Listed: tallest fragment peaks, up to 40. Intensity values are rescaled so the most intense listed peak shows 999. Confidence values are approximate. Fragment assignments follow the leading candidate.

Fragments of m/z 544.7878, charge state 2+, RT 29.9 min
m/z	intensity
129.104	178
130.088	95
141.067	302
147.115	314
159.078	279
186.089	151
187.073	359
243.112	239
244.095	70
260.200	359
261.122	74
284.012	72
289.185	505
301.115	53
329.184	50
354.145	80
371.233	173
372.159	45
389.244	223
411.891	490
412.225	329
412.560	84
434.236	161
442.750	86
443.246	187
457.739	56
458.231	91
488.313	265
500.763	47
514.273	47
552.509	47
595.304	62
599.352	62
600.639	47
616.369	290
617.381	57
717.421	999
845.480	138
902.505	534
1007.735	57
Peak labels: 147.115 = y1 | 260.200 = y2 | 389.244 = y3 | 488.313 = y4 | 616.369 = y5 | 717.421 = y6 | 845.480 = y7 | 902.505 = y8 | 187.073 = b2 | 244.095 = b3 | 372.159 = b4 | 129.104 = y1-H2O | 130.088 = y1-NH3 | 371.233 = y3-H2O | 599.352 = y5-NH3 | 442.750 = y8-H2O(2+) | 443.246 = y8-NH3(2+) | 354.145 = b4-H2O | 159.078 = a2 | 186.089 = int. GQ | 301.115 = int. DGQ | 329.184 = int. TQV | 458.231 = int. TQVE
Possible identities:
1. ADGQTQVEIK (0.99)
PTMs: none
Formula: C45H77N13O18
Precursor mass error: +9.3 ppm
Share of listed intensity explained: 66%
Bond coverage: 8 of 9
Neutral mass: 1087.561 Da

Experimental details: Organism: Homo sapiens. The fragmentation method was HCD.